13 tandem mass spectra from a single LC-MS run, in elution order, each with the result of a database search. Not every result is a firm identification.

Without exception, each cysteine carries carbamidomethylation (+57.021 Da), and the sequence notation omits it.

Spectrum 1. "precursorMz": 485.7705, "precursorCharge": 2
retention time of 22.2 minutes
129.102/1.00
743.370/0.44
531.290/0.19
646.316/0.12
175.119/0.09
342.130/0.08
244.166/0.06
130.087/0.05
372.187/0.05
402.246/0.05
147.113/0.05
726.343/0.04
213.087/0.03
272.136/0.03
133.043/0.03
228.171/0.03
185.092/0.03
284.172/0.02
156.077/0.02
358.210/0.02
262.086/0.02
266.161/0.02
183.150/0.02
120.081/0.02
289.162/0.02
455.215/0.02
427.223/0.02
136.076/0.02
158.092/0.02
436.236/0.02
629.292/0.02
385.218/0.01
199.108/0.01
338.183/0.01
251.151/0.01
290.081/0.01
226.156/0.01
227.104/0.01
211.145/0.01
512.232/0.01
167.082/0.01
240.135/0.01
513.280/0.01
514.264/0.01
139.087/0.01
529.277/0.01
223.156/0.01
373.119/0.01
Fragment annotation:
| m/z | ion |
|---|---|
| 175.119 | y1 |
| 289.162 | y2 |
| 402.246 | y3 |
| 531.290 | y4 |
| 646.316 | y5 |
| 743.370 | y6 |
| 372.187 | y6(2+) |
| 436.236 | y7(2+) |
| 228.171 | b2 |
| 158.092 | y1-17 |
| 272.136 | y2-17 |
| 385.218 | y3-17 |
| 513.280 | y4-18 |
| 514.264 | y4-17 |
| 629.292 | y5-17 |
| 726.343 | y6-17 |
| 211.145 | b2-17 |
| 185.092 | int(PD-28) |
| 213.087 | int(PD) |
| 226.156 | int(KP) |
| 342.130 | int(PDE) |
| 455.215 | int(PDEI) |
Proposed sequence: VKPDEINR, very strong, 99%
Modifications: none | Cleavages seen: 7 of 7 | From protein: Chemotaxis protein CheA (cheA, F7IW68) | Position in protein: 678-685

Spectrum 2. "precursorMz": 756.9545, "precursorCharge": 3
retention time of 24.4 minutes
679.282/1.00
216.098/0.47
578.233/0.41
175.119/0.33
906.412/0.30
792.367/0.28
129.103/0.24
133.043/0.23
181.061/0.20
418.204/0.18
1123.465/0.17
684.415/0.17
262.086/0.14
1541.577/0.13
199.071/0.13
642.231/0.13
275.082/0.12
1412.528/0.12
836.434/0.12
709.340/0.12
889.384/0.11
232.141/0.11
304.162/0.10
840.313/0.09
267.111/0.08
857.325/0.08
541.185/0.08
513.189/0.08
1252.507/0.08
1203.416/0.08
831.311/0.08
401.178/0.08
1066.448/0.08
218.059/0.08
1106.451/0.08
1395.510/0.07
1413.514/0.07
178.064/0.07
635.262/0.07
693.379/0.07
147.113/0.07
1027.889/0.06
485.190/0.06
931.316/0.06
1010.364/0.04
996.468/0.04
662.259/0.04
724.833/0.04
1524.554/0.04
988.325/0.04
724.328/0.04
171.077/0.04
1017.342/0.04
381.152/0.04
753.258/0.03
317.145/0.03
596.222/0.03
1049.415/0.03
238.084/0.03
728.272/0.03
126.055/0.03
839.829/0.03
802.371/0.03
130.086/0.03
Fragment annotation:
| m/z | ion |
|---|---|
| 175.119 | y1 |
| 304.162 | y2 |
| 418.204 | y3 |
| 578.233 | y4 |
| 679.282 | y5 |
| 792.367 | y6 |
| 906.412 | y7 |
| 1066.448 | y8 |
| 1123.465 | y9 |
| 1252.507 | y10 |
| 1412.528 | y11 |
| 1541.577 | y12 |
| 839.829 | y13(2+) |
| 216.098 | b2 |
| 317.145 | b3 |
| 728.272 | b6 |
| 857.325 | b7 |
| 1017.342 | b8 |
| 1203.416 | b10 |
| 401.178 | y3-17 |
| 662.259 | y5-17 |
| 889.384 | y7-17 |
| 1049.415 | y8-17 |
| 1395.510 | y11-17 |
| 1524.554 | y12-17 |
| 831.311 | y13-17(2+) |
| 199.071 | b2-17 |
| 218.059 | int(GC) |
| 262.086 | int(TC) |
| 267.111 | int(HE) |
| 275.082 | int(CN) |
| 381.152 | int(NHE) |
| 513.189 | int(TCNH) |
| 541.185 | int(CNHE) |
| 133.043 | Imm-C(cam) |
Proposed sequence: SQTCNHECEGCNLTCNER, very strong, 99%
Modifications: only the fixed ones | Cleavages seen: 15 of 17 | From protein: Iron-sulfur cluster carrier protein (TDE_2518, Q73JW9) | Position in protein: 2-19

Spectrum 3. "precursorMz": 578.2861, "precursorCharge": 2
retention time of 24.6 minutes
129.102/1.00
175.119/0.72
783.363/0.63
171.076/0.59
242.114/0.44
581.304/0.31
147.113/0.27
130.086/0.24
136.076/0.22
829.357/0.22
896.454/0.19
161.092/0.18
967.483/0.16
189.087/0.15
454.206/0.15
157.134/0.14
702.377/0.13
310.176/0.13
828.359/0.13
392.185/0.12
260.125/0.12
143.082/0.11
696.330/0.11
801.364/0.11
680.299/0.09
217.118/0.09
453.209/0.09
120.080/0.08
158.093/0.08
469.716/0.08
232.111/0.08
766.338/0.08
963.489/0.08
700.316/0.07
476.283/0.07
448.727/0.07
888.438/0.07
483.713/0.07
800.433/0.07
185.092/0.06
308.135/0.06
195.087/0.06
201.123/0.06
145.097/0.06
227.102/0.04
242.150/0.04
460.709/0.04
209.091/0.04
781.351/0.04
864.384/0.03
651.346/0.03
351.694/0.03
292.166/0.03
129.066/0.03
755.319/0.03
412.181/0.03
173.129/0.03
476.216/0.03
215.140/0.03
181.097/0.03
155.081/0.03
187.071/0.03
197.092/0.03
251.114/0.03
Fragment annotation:
| m/z | ion |
|---|---|
| 175.119 | y1 |
| 453.209 | y3 |
| 581.304 | y4 |
| 696.330 | y5 |
| 783.363 | y6 |
| 392.185 | y6(2+) |
| 896.454 | y7 |
| 448.727 | y7(2+) |
| 967.483 | y8 |
| 189.087 | b2 |
| 260.125 | b3 |
| 158.093 | y1-17 |
| 766.338 | y6-17 |
| 171.076 | b2-18 |
| 242.114 | b3-18 |
| 161.092 | a2 |
| 173.129 | int(IS-28) |
| 201.123 | int(IS) |
| 292.166 | int(KY) |
| 136.076 | Imm-Y |
Proposed sequence: TSAISDKYDR, very strong, 99%
Modifications: none | Cleavages seen: 7 of 9 | From protein: Small ribosomal subunit biogenesis GTPase RsgA (yjeQ, Q73MQ9) | Position in protein: 199-208

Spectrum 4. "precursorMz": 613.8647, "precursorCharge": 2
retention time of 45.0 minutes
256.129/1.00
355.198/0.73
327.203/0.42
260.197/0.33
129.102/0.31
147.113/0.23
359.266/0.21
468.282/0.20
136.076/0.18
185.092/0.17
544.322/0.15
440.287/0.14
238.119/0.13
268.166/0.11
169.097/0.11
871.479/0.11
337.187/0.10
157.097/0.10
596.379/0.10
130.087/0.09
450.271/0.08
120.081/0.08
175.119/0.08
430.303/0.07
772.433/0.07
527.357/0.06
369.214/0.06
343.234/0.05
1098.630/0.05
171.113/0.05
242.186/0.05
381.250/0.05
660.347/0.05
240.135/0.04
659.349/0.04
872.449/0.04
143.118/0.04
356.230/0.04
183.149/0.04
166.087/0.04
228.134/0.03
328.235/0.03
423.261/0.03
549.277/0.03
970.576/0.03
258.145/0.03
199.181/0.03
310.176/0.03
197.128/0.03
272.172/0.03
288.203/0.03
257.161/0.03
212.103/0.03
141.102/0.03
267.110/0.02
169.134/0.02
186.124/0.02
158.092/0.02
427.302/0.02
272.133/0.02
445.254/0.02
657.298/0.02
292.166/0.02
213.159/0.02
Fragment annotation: no ion series assigned
Proposed sequence: unidentified

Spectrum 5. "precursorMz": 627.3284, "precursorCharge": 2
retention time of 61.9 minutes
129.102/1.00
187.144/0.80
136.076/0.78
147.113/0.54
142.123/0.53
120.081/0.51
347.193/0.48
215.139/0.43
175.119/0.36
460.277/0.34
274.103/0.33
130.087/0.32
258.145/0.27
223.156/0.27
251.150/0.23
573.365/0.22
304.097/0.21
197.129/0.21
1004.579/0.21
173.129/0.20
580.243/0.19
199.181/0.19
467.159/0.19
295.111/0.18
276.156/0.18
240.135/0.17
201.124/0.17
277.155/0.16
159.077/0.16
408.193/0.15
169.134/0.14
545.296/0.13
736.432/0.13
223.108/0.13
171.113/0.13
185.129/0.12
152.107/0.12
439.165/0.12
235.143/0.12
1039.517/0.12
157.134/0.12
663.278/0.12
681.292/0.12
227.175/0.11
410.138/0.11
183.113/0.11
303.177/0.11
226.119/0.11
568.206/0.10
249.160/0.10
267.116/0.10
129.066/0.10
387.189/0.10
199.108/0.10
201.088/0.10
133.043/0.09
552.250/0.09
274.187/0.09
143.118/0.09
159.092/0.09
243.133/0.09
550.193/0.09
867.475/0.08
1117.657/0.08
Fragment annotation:
| m/z | ion |
|---|---|
| 147.113 | y1 |
| 276.156 | y2 |
| 347.193 | y3 |
| 460.277 | y4 |
| 573.365 | y5 |
| 736.432 | y6 |
| 867.475 | y7 |
| 1039.517 | y9 |
| 215.139 | b2 |
| 387.189 | b4 |
| 681.292 | b6 |
| 129.102 | y1-18 |
| 130.087 | y1-17 |
| 258.145 | y2-18 |
| 197.129 | b2-18 |
| 663.278 | b6-18 |
| 187.144 | a2 |
| 274.103 | int(TGD) |
| 304.097 | int(GDM) |
| 408.193 | int(MYL) |
| 410.138 | int(DMY) |
| 467.159 | int(GDMY) |
| 136.076 | Imm-Y |
Proposed sequence: ITGDMYLIAEK, very strong, 99%
Modifications: none | Cleavages seen: 8 of 10 | From protein: Flagellar biosynthesis protein FlhA (flhA, Q73RN3) | Position in protein: 565-575

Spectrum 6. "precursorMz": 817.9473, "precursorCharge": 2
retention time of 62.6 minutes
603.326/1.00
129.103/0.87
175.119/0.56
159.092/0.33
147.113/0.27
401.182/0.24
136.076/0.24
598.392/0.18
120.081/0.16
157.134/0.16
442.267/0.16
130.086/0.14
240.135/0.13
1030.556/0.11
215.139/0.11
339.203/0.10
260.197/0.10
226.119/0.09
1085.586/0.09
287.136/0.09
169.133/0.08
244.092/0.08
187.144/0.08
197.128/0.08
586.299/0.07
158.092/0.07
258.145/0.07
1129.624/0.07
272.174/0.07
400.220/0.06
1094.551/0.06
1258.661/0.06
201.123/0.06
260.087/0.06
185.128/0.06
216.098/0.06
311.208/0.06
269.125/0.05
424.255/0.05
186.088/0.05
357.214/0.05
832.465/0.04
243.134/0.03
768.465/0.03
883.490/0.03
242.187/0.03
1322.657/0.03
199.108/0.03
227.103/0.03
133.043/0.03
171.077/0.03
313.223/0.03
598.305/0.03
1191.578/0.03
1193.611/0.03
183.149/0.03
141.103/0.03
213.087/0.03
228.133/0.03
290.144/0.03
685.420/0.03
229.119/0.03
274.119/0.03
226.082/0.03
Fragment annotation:
| m/z | ion |
|---|---|
| 147.113 | y1 |
| 260.197 | y2 |
| 598.392 | y6 |
| 685.420 | y7 |
| 832.465 | y8 |
| 1094.551 | y10 |
| 1193.611 | y11 |
| 1322.657 | y12 |
| 185.128 | b2 |
| 313.223 | b3 |
| 442.267 | b4 |
| 129.103 | y1-18 |
| 130.086 | y1-17 |
| 242.187 | y2-18 |
| 768.465 | y8-64 |
| 883.490 | y9-64 |
| 1030.556 | y10-64 |
| 1129.624 | y11-64 |
| 1258.661 | y12-64 |
| 424.255 | b4-18 |
| 157.134 | a2 |
| 226.119 | int(PAG) |
| 339.203 | int(PAGI) |
| 357.214 | int(KEV) |
| 120.081 | Imm-F |
Proposed sequence: AIKEVFDM(+15.99)SPAGIIK, very strong, 99%
Modifications: oxidation on M8 | Cleavages seen: 9 of 14 | From protein: S-adenosylmethionine synthase (metK, Q73JR4) | Position in protein: 336-350

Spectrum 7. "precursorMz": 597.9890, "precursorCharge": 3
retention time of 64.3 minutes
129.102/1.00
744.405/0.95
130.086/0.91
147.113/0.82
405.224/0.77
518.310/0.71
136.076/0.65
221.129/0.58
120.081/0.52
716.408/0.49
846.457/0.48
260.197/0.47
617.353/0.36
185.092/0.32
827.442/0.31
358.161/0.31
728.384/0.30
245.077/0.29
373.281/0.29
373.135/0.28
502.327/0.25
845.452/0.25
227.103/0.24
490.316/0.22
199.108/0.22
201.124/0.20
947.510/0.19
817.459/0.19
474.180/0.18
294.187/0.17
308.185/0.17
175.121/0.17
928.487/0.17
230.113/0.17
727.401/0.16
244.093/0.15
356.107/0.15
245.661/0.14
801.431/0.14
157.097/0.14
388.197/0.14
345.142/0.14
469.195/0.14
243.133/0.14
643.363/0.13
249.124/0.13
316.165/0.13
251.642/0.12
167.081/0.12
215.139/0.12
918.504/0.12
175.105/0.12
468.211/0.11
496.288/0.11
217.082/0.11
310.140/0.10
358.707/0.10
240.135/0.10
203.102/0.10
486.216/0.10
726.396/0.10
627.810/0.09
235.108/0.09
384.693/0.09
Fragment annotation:
| m/z | ion |
|---|---|
| 147.113 | y1 |
| 260.197 | y2 |
| 373.281 | y3 |
| 502.327 | y4 |
| 617.353 | y5 |
| 846.457 | y7 |
| 947.510 | y8 |
| 249.124 | b2 |
| 405.224 | b3 |
| 518.310 | b4 |
| 308.185 | b5(2+) |
| 744.405 | b6 |
| 845.452 | b7 |
| 129.102 | y1-18 |
| 130.086 | y1-17 |
| 727.401 | y6-18 |
| 728.384 | y6-17 |
| 388.197 | b3-17 |
| 726.396 | b6-18 |
| 827.442 | b7-18 |
| 928.487 | b8-18 |
| 221.129 | a2 |
| 490.316 | a4 |
| 716.408 | a6 |
| 817.459 | a7 |
| 185.092 | int(TT-18) |
| 199.108 | int(PE-28) |
| 203.102 | int(TT) |
| 215.139 | int(EL-28) |
| 217.082 | int(DE-28) |
| 227.103 | int(PE) |
| 230.113 | int(TQ) |
| 243.133 | int(EL) |
| 244.093 | int(QD) |
| 245.077 | int(DE) |
| 345.142 | int(TQD) |
| 358.161 | int(DEL) |
| 373.135 | int(QDE) |
| 474.180 | int(TQDE) |
| 496.288 | int(RLPE) |
| 120.081 | Imm-F |
Proposed sequence: TFRLPETTTQDELLK, very strong, 99%
Modifications: none | Cleavages seen: 12 of 14 | From protein: Bifunctional protein FolD (folD, Q73RS2) | Position in protein: 66-80

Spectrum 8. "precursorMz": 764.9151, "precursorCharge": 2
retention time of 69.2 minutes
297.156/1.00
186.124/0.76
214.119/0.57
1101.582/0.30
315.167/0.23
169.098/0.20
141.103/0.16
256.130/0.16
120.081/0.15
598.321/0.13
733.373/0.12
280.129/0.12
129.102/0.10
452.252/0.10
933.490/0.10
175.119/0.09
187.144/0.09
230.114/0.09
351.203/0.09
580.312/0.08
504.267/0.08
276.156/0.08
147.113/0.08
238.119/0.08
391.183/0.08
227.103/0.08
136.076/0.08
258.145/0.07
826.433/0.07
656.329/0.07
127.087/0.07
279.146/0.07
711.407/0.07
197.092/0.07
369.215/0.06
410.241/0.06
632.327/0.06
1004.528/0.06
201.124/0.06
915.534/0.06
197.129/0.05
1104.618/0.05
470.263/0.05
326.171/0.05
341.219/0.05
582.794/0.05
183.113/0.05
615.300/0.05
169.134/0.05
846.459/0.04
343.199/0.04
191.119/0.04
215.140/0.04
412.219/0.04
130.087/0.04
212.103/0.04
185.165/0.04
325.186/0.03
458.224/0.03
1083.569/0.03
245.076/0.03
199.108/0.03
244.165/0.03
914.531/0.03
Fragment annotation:
| m/z | ion |
|---|---|
| 147.113 | y1 |
| 276.156 | y2 |
| 391.183 | y3 |
| 504.267 | y4 |
| 632.327 | y5 |
| 733.373 | y6 |
| 846.459 | y7 |
| 933.490 | y8 |
| 1004.528 | y9 |
| 1101.582 | y10 |
| 214.119 | b2 |
| 315.167 | b3 |
| 129.102 | y1-18 |
| 130.087 | y1-17 |
| 258.145 | y2-18 |
| 615.300 | y5-17 |
| 1083.569 | y10-18 |
| 197.092 | b2-17 |
| 297.156 | b3-18 |
| 410.241 | b4-18 |
| 186.124 | a2 |
| 141.103 | int(PA-28) |
| 169.098 | int(PA) |
| 183.113 | int(VT-18) |
| 187.144 | int(TL-28) |
| 197.129 | int(TL-18) |
| 201.124 | int(VT) |
| 212.103 | int(TQ-18) |
| 215.140 | int(TL) |
| 230.114 | int(TQ) |
| 238.119 | int(PAS-18) |
| 245.076 | int(DE) |
| 256.130 | int(PAS) |
| 325.186 | int(LTQ-18) |
| 343.199 | int(LTQ) |
| 369.215 | int(LPAS) |
| 458.224 | int(TQID) |
| 470.263 | int(PASLT) |
| 598.321 | int(PASLTQ) |
Proposed sequence: NVTLPASLTQIDEK, very strong, 99%
Modifications: none | Cleavages seen: 12 of 13 | From protein: Surface antigen BspA, putative (TDE_2258, Q73KG0) | Position in protein: 111-124

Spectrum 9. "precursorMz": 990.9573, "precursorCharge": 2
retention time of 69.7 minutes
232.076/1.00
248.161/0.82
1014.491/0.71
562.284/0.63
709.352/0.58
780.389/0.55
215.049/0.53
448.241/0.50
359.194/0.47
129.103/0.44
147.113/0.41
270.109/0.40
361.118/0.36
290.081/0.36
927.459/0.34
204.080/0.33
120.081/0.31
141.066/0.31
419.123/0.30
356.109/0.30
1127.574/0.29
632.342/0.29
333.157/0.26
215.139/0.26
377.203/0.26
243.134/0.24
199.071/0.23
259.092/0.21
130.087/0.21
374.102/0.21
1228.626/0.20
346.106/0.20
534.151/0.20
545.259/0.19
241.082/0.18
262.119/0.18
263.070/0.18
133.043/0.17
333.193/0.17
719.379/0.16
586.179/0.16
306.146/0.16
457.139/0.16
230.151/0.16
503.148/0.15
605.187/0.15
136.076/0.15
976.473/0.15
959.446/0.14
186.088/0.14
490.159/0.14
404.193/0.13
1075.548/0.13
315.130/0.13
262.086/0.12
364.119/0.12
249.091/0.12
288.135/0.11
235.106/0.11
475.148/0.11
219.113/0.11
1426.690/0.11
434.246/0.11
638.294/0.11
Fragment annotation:
| m/z | ion |
|---|---|
| 147.113 | y1 |
| 333.193 | y2 |
| 434.246 | y3 |
| 632.342 | y5 |
| 719.379 | y6 |
| 976.473 | y8 |
| 1075.548 | y9 |
| 243.134 | b2 |
| 129.103 | y1-18 |
| 130.087 | y1-17 |
| 959.446 | y8-17 |
| 215.139 | a2 |
Proposed sequence: LEENSM(+15.99)WVQESPTTWK, strong, 90%
Modifications: oxidation on M6 | Cleavages seen: 8 of 15 | From protein: Rubrerythrin (TDE_0434, Q73QK9) | Position in protein: 142-157
Likely also present: ACEEDM(+15.99)TLSFAFNAETK (2+, m/z 990.42): b2 232.076, y2 248.161, b3 361.118, y3 377.203, y4 448.241, b4 490.159, y5 562.284, b5 605.187, y6 709.352, y7 780.389, y8 927.459, y9 1014.491, y10 1127.574, y11 1228.626

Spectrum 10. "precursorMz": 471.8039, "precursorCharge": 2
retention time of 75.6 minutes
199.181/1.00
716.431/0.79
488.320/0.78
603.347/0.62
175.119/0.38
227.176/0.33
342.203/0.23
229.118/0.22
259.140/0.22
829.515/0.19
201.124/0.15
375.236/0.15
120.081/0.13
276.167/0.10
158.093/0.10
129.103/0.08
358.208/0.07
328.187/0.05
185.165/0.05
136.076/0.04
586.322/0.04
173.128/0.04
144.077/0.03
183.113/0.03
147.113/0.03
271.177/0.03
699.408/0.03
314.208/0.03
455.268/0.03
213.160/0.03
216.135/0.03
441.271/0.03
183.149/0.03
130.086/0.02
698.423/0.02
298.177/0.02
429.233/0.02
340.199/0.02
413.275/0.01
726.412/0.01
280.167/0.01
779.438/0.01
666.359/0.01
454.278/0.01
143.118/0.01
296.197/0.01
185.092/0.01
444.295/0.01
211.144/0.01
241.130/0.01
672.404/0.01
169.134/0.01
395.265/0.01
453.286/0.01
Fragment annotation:
| m/z | ion |
|---|---|
| 175.119 | y1 |
| 276.167 | y2 |
| 375.236 | y3 |
| 488.320 | y4 |
| 603.347 | y5 |
| 716.431 | y6 |
| 829.515 | y7 |
| 227.176 | b2 |
| 158.093 | y1-17 |
| 259.140 | y2-17 |
| 358.208 | y3-17 |
| 586.322 | y5-17 |
| 698.423 | y6-18 |
| 699.408 | y6-17 |
| 199.181 | a2 |
| 173.128 | int(VT-28) |
| 183.113 | int(VT-18) |
| 185.165 | int(LV-28) |
| 201.124 | int(VT) |
| 213.160 | int(LV) |
| 229.118 | int(ID) |
| 296.197 | int(LVT-18) |
| 314.208 | int(LVT) |
| 328.187 | int(DLV) |
| 342.203 | int(LID) |
| 429.233 | int(DLVT) |
| 441.271 | int(IDLV) |
Proposed sequence: LLIDLVTR, very strong, 99%
Modifications: none | Cleavages seen: 7 of 7 | From protein: Pyrophosphate--fructose 6-phosphate 1-phosphotransferase (pfp, Q73MF8) | Position in protein: 394-401

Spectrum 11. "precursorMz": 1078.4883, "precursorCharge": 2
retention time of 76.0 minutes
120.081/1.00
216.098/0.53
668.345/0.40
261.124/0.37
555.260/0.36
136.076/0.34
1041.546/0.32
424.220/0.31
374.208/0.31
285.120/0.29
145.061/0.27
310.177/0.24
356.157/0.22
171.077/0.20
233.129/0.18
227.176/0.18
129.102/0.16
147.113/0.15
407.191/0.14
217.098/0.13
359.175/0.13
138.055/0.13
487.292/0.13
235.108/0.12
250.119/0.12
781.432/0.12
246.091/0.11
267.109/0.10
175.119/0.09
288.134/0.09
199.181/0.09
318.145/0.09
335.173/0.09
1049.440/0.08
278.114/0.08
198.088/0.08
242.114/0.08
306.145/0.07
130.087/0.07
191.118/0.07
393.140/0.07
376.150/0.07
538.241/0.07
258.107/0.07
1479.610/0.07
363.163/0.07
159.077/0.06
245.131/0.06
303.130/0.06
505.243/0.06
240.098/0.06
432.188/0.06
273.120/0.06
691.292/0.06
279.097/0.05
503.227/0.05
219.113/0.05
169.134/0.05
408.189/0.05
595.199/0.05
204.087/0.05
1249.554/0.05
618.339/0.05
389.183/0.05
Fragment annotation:
| m/z | ion |
|---|---|
| 147.113 | y1 |
| 310.177 | y2 |
| 424.220 | y3 |
| 555.260 | y4 |
| 668.345 | y5 |
| 781.432 | y6 |
| 1041.546 | y8 |
| 145.061 | b2 |
| 216.098 | b3 |
| 363.163 | b4 |
| 129.102 | y1-18 |
| 130.087 | y1-17 |
| 407.191 | y3-17 |
| 198.088 | b3-18 |
| 432.188 | b5-18 |
| 503.227 | b6-18 |
| 335.173 | a4 |
| 159.077 | int(SA) |
| 191.118 | int(AF-28) |
| 199.181 | int(IL-28) |
| 217.098 | int(FS-18) |
| 219.113 | int(AF) |
| 227.176 | int(IL) |
| 233.129 | int(PY-28) |
| 235.108 | int(FS) |
| 245.131 | int(LM) |
| 246.091 | int(MN) |
| 250.119 | int(NY-28) |
| 261.124 | int(PY) |
| 273.120 | int(SAGG) |
| 278.114 | int(NY) |
| 279.097 | int(YD) |
| 288.134 | int(AFS-18) |
| 306.145 | int(AFS) |
| 359.175 | int(LMN) |
| 374.208 | int(PYI) |
| 376.150 | int(DPY) |
| 393.140 | int(GGYD) |
| 487.292 | int(PYIL) |
| 120.081 | Imm-F |
| 136.076 | Imm-Y |
Proposed sequence: SGAFSAGGYDSDPYILMNYK, very strong, 99%
Modifications: none | Cleavages seen: 10 of 19 | From protein: Oligopeptidase F (pepF, Q73JD6) | Position in protein: 385-404

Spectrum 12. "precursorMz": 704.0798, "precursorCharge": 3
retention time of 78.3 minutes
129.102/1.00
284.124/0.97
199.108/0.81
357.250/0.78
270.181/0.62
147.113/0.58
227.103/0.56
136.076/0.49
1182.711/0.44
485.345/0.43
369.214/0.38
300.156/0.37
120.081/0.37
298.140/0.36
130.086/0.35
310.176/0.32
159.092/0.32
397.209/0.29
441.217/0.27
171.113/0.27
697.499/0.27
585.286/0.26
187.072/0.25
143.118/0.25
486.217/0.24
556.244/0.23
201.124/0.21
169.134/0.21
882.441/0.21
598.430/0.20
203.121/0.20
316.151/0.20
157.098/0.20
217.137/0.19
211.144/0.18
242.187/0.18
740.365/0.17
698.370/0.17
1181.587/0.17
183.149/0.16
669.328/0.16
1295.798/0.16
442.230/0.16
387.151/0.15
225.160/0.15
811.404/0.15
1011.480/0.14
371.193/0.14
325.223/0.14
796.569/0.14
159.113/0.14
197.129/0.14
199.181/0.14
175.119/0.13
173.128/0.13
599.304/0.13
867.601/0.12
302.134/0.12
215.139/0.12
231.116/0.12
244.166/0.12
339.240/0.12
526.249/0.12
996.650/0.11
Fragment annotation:
| m/z | ion |
|---|---|
| 147.113 | y1 |
| 357.250 | y3 |
| 485.345 | y4 |
| 598.430 | y5 |
| 697.499 | y6 |
| 796.569 | y7 |
| 867.601 | y8 |
| 996.650 | y9 |
| 1182.711 | y11 |
| 1295.798 | y12 |
| 157.098 | b2 |
| 270.181 | b3 |
| 130.086 | y1-17 |
| 339.240 | y3-18 |
| 129.102 | a2 |
| 242.187 | a3 |
| 284.124 | int(VDS-18) |
| 298.140 | int(DSL-18) |
| 300.156 | int(IGE) |
| 302.134 | int(VDS) |
| 316.151 | int(DSL) |
| 387.151 | int(GEEA) |
Proposed sequence: VGLMVDSLIGEEAVVIKPLK, very strong, 99%
Modifications: none | Cleavages seen: 12 of 19 | From protein: Chemotaxis protein CheA (cheA, F7IW68) | Position in protein: 733-752

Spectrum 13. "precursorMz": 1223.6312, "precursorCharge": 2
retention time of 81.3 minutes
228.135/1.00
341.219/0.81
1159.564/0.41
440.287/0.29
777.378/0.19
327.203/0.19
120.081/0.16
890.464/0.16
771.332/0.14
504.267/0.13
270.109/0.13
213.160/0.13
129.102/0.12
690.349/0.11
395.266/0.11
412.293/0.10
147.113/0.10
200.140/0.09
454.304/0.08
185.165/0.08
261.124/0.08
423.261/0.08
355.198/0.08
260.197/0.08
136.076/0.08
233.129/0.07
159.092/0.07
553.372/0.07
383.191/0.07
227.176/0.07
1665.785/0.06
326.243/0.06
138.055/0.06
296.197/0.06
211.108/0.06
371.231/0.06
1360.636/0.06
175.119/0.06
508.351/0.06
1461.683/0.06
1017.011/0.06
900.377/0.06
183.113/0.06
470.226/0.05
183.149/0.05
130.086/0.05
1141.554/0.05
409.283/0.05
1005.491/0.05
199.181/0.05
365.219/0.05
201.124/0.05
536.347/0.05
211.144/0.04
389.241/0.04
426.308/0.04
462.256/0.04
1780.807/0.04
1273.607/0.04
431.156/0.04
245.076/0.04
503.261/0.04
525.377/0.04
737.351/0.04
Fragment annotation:
| m/z | ion |
|---|---|
| 147.113 | y1 |
| 260.197 | y2 |
| 389.241 | y3 |
| 504.267 | y4 |
| 690.349 | y5 |
| 777.378 | y6 |
| 890.464 | y7 |
| 1005.491 | y8 |
| 1159.564 | y10 |
| 1273.607 | y11 |
| 1360.636 | y12 |
| 1461.683 | y13 |
| 1665.785 | y15 |
| 1780.807 | y16 |
| 228.135 | b2 |
| 341.219 | b3 |
| 440.287 | b4 |
| 553.372 | b5 |
| 129.102 | y1-18 |
| 130.086 | y1-17 |
| 371.231 | y3-18 |
| 1141.554 | y10-18 |
| 211.108 | b2-17 |
| 423.261 | b4-17 |
| 536.347 | b5-17 |
| 200.140 | a2 |
| 412.293 | a4 |
| 525.377 | a5 |
| 183.113 | int(LS-18) |
| 185.165 | int(LV-28) |
| 199.181 | int(IL-28) |
| 201.124 | int(LS) |
| 213.160 | int(LV) |
| 227.176 | int(IL) |
| 245.076 | int(DE) |
| 270.109 | int(PGD) |
| 326.243 | int(LVI) |
| 327.203 | int(NLV) |
| 383.191 | int(PGDL) |
| 431.156 | int(WDE) |
| 470.226 | int(PGDLS) |
| 120.081 | Imm-F |
| 159.092 | Imm-W |
Proposed sequence: LNLVILDGFTSNPGDLSWDELK, very strong, 99%
Modifications: none | Cleavages seen: 18 of 21 | From protein: Glycerate dehydrogenase (hprA, Q73M93) | Position in protein: 5-26

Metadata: Sample from Treponema denticola ATCC 35405. SDS-PAGE for 6 min, in-gel trypsin digestion, Orbitrap (Q Exactive) LC-MS/MS, label-free quantification with MaxQuant. Conditions of this sample: strain: ATCC 35405. The digest was prepared with trypsin. Acquired on Q Exactive with HCD.